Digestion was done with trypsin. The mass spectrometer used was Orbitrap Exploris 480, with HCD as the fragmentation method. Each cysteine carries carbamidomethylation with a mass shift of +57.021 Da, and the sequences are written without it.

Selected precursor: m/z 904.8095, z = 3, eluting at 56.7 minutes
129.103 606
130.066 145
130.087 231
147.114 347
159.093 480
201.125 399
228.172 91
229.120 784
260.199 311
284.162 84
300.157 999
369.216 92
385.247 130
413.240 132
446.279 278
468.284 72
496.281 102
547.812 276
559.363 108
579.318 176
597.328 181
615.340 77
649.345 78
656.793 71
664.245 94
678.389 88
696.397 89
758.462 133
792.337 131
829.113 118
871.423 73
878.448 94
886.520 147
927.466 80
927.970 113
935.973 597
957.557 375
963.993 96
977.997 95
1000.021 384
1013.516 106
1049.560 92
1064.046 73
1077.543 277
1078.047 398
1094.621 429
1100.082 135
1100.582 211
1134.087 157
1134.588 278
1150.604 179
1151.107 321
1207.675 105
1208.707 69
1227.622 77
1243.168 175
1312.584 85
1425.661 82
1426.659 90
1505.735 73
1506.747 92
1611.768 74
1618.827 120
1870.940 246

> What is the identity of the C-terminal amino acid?
K (lysine).

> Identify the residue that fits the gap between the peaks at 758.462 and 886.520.
Observed 128.058, residue mass 128.059, matched to glutamine (Q).

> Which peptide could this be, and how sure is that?
VEALTTVKPYCNEIHAQAQLWLK
Confidence: 0.99

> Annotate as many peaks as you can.
147.11 = y1+; 260.20 = y2+; 446.28 = y3+; 559.36 = y4+; 758.46 = y6+; 886.52 = y7+; 957.56 = y8+; 1094.62 = y9+; 547.81 = y9++; 1870.94 = y15+; 935.97 = y15++; 1000.02 = y16++; 1049.56 = y17++; 1100.08 = y18++; 1150.60 = y19++; 229.12 = b2+; 300.16 = b3+; 413.24 = b4+; 615.34 = b6+; 1505.74 = b13+; 1618.83 = b14+; 878.45 = b15++; 978.00 = b17++; 1013.52 = b18++; 1077.54 = b19++; 1134.09 = b20++; 129.10 = y1-H2O+; 130.09 = y1-NH3+; 927.47 = y15-NH3++; 496.28 = b5-H2O+; 597.33 = b6-H2O+; 696.40 = b7-H2O+; 201.13 = a2+; 385.25 = a4+; 228.17 = int(VK); 664.25 = int(PYCNE); 159.09 = imm W; 927.97 = y15-NH3++ isotope; 1078.05 = b19++ isotope; 1100.58 = y18++ isotope; 1134.59 = b20++ isotope; 1151.11 = y19++ isotope; 1506.75 = b13+ isotope

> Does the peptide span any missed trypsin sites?
Zero missed sites.

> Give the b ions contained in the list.
b2, b3, b4, b6, b13, b14, b15, b17, b18, b19 and b20.

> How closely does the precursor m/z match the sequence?
The error is -1.4 ppm, given a calculated m/z of 904.8108.

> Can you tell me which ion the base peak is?
m/z 300.157 corresponds to b3+, i.e. the first 3 residues (VEA), charge 1+.